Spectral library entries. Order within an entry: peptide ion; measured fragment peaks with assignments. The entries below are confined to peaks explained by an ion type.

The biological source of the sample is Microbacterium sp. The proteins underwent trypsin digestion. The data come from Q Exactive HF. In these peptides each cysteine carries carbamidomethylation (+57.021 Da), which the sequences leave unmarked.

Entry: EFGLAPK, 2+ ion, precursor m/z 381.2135
70.066=17 <Imm-P>,
86.097=96 <Imm-L/I>,
102.055=13 <a1>,
120.081=51 <Imm-F>,
129.102=14 <y1-H2O>,
147.114=40 <y1>,
244.165=100 <y2>,
259.107=18 <b2-H2O>,
315.205=23 <y3>,
485.310=17 <y5>
Match confidence: 98%